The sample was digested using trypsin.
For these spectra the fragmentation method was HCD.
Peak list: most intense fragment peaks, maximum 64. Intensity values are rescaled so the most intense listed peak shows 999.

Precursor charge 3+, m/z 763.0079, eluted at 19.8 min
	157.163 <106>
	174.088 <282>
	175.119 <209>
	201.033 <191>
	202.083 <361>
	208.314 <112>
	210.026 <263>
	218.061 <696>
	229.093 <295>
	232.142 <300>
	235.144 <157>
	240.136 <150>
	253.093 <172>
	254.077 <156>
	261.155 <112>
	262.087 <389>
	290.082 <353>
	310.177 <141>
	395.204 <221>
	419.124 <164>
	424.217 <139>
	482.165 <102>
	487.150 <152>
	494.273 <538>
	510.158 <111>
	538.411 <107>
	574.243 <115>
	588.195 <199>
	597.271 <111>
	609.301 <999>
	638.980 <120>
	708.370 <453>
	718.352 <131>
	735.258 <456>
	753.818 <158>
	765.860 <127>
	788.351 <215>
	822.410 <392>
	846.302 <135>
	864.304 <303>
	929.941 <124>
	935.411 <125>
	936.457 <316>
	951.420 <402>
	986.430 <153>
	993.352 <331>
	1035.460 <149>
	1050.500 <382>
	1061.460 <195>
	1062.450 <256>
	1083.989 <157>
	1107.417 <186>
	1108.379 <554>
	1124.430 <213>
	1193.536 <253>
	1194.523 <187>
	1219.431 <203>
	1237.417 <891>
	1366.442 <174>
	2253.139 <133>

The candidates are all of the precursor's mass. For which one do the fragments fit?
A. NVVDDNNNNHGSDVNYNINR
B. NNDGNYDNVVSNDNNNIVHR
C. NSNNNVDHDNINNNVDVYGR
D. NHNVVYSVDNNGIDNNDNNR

Select C (NSNNNVDHDNINNNVDVYGR).

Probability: 0.99
Identified fragments: a2 (174.088), y1 (175.119), b2 (202.083), y2 (232.142), y3 (395.204), internal DHDN (482.165), y4 (494.273), y5 (609.301), y6 (708.370), y7 (822.410), y8 (936.457), y9 (1050.500), b10-NH3 (1107.417), b10 (1124.430)